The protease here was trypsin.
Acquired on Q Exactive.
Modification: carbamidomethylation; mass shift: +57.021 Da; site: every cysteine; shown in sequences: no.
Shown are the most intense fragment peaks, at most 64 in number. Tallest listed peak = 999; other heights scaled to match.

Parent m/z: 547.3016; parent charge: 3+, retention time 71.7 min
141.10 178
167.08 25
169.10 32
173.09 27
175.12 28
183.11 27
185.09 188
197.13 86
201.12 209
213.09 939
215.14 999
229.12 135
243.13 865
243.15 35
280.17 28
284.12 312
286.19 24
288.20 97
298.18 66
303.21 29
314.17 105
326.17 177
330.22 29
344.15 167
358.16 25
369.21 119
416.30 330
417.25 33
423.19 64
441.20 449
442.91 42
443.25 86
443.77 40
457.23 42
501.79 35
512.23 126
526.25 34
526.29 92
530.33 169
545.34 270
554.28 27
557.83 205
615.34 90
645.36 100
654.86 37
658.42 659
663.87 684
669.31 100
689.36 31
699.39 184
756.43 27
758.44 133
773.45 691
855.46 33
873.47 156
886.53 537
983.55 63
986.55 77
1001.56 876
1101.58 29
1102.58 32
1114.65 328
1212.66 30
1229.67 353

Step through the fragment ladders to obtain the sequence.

A precursor at m/z 547.3016 with charge 3+ means a neutral mass of 1638.883 Da.

Starting from water plus a proton (19.018), the y series reads from the C-terminus:
y2 303.21: +284.19 = possibly K + R (order not shown)
y3 416.30: +113.09 = L/I
y4 545.34: +129.04 = E
y5 658.42: +113.08 = L/I
y6 773.45: +115.03 = D
y7 886.53: +113.08 = L/I
y8 1001.56: +115.03 = D
y9 1114.65: +113.09 = L/I
y10 1229.67: +115.02 = D
The last y ion falls 410.22 short of MH+, which corresponds to a gap (residues unknown)

We read the b series from the N-terminus, starting from a proton (1.007):
b2 243.13: +242.12 = possibly E + L/I, or K + N (order not shown)
b3 314.17: +71.04 = A
b5 526.25: +212.08 = possibly D + P (order not shown)

Given the precursor mass, the b ion at 314.17 and the y ion at 1229.67 break bonds that are 97.06 apart: P

That gives [242.12 Da]APDLDLDLEL[284.19 Da]; these steps do not settle the rest. L is written for L/I.

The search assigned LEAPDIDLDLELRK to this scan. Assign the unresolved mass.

242.12 Da is LE, whose residues add up to 242.127.
284.19 Da is RK, whose residues add up to 284.196.
Calculated mass 1638.883 Da; observed 1638.883 Da.

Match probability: 0.99
Fragment assignments: {"141.10": "internal AP-CO", "169.10": "internal AP", "185.09": "internal PD-CO", "201.12": "internal DI-CO", "213.09": "internal PD", "215.14": "a2", "229.12": "internal DI", "243.13": "b2", "284.12": "internal APD", "286.19": "y2-NH3", "303.21": "y2", "314.17": "b3", "326.17": "internal PDI", "344.15": "internal DID", "358.16": "internal DLE", "416.30": "y3", "441.20": "internal PDID", "442.91": "y11+++", "443.77": "y7++", "457.23": "internal DIDL", "526.25": "b5", "545.34": "y4", "554.28": "internal PDIDL", "557.83": "y9++", "615.34": "y10++", "654.86": "y11-H2O++", "658.42": "y5", "663.87": "y11++", "669.31": "internal PDIDLD", "699.39": "y12++", "756.43": "y6-NH3", "773.45": "y6", "886.53": "y7", "983.55": "y8-H2O", "1001.56": "y8", "1114.65": "y9", "1212.66": "y10-NH3", "1229.67": "y10"}